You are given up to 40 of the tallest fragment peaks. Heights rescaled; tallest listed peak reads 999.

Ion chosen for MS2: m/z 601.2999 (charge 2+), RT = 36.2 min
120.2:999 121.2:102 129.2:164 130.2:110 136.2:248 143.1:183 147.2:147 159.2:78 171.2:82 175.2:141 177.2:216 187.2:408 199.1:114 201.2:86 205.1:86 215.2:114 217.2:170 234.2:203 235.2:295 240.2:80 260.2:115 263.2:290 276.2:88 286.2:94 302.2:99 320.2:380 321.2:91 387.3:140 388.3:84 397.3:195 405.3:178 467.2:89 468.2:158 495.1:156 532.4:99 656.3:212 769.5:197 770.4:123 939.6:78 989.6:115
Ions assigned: 320.2 = b3 | 235.2 = a2 | 263.2 = b2 | 136.2 = imm. Y | 656.3 = y6 | 234.2 = y2 | 769.5 = y7 | 397.3 = y3 | 405.3 = a4 | 217.2 = y2-NH3 | 129.2 = y1-H2O | 468.2 = y4 | 147.2 = y1 | 770.4 = y7 M+1 | 302.2 = b3-H2O | 939.6 = y9
Best candidate: FDGILGMAYSK
Confidence: high, 99%
Cleavages seen: 8 of 10
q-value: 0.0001
Protein: Lysosomal aspartic protease (409341, A0A7M7R743)
Protein positions: 170-180
Species: Apis mellifera
Stretches of unproven order: F1-D2, G6-M7

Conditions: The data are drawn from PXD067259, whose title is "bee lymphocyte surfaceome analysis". Sample source (organism): Apis mellifera. The study maps the cell surface proteome (surfaceome) of honey bee hemocytes to catalogue proteins that mediate immune cell interactions. Hemocytes were shaved with trypsin to release surface peptides, which were analysed by shotgun proteomics alongside transcriptomics. The sample: material: hemocytes; extract: cell-surface tryptic shaving peptides. Digested with trypsin. The fragmentation method was HCD, and the measurements were made on Orbitrap Exploris 240. Fragment masses are of low resolution, good to about 0.5 m/z.